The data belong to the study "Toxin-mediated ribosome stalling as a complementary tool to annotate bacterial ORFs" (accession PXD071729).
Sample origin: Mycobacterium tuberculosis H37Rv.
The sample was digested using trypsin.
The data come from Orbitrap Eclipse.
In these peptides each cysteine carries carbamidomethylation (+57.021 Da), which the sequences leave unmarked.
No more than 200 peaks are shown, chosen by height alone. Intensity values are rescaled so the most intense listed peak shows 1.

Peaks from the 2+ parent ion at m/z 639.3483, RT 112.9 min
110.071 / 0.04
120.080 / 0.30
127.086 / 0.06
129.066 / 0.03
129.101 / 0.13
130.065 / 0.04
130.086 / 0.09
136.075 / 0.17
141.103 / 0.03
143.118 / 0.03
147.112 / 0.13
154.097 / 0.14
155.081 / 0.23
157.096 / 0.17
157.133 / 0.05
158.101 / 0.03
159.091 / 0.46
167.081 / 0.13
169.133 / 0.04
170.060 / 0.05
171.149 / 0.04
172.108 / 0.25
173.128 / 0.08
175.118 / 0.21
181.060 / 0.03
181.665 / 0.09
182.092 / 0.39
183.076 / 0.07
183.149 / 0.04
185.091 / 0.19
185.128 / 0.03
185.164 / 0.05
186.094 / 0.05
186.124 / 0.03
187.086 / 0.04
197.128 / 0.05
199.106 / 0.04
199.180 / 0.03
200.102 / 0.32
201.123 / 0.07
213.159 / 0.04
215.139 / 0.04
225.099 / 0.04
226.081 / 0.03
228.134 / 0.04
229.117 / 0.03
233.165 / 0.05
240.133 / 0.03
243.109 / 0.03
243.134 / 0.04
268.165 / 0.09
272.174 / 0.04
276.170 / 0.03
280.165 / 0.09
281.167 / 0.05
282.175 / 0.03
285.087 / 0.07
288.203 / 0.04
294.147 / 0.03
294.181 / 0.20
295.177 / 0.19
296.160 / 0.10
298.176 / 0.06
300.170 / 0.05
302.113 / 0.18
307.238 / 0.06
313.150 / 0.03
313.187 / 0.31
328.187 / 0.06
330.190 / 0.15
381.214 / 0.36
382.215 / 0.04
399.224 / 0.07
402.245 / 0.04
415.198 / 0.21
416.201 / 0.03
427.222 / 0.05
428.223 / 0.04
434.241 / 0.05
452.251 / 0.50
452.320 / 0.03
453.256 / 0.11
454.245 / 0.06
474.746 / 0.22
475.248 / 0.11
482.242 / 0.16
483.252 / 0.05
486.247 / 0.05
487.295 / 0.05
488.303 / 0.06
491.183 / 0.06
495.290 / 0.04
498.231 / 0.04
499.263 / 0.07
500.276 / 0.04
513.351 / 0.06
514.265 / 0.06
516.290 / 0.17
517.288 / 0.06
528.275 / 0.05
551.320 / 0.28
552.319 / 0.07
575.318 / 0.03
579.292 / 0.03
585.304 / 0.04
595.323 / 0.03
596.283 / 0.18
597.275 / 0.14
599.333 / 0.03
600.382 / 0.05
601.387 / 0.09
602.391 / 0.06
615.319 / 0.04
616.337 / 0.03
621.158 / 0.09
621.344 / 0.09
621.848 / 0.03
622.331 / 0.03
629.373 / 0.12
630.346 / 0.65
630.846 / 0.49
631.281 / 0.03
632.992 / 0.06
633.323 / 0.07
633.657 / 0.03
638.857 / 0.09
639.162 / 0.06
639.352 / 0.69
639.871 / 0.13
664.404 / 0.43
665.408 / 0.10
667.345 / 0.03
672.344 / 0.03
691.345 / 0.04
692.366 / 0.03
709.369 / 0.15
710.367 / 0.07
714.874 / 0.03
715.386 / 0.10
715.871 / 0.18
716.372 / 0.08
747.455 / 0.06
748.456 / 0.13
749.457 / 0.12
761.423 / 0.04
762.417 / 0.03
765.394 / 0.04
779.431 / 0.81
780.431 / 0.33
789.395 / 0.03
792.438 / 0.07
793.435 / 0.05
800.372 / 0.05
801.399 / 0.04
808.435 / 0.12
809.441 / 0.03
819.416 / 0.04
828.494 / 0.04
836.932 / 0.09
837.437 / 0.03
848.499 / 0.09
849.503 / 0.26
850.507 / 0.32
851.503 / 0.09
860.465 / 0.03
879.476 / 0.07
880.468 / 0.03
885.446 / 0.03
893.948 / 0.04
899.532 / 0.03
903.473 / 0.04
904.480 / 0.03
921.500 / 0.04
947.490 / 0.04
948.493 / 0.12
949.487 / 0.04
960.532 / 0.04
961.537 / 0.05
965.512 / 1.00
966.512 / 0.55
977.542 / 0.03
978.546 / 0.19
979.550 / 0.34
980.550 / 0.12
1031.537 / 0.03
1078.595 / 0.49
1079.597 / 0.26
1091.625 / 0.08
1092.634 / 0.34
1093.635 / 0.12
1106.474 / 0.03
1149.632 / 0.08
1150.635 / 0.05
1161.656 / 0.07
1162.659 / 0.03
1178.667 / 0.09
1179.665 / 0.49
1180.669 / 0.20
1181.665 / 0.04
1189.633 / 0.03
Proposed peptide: QAIWDLVASFK - 99%
Modifications: none | Molecular formula: C61H92N14O16 | Explained intensity: 55% | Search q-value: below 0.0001 | Neutral mass: 1276.682 Da | Order not shown by the fragments: none
Fragment matches: 965.512: y8 | 779.431: y7 | 639.352: parent 2+ | 630.346: parent-H2O 2+ | 966.512: y8 isotope | 452.251: y4 | 630.846: parent-H2O 2+ isotope | 1078.595: y9 | 159.091: immonium W | 664.404: y6 | 182.092: b2-H2O | 381.214: y3 | 780.431: y7 isotope | 200.102: b2 | 313.187: b3 | 120.080: immonium F | 551.320: y5 | 1079.597: y9 isotope | 172.108: a2 | 474.746: y8-NH3 2+ | 415.198: internal IWD | 294.181: y2 | 295.177: b3-H2O | 596.283: b5-H2O | 302.113: internal WD | 482.242: b4-NH3 | 709.369: b6-H2O | 129.101: y1-H2O | 147.112: y1 | 808.435: b7-H2O | 453.256: y4 isotope | 475.248: y8-NH3 2+ isotope | 296.160: b3-NH3 | 665.408: y6 isotope | 130.086: y1-NH3 | 1149.632: y10 | 710.367: b6-H2O isotope | 201.123: internal DL-CO | 552.319: y5 isotope | 183.076: b2-NH3 | 879.476: b8-H2O | 499.263: b4 | 399.224: internal DLVA | 328.187: internal DLV | 514.265: internal WDLV | 157.133: internal AI-CO | 185.164: internal LV-CO | 300.170: internal IW | 434.241: y4-H2O | 1150.635: y10 isotope | 272.174: internal IW-CO | 761.423: y7-H2O | 382.215: y3 isotope | 213.159: internal LV | 229.117: internal DL | 809.441: b7-H2O isotope | 276.170: y2-H2O | 185.128: internal AI | 575.318: y10 2+ | 416.201: internal IWD isotope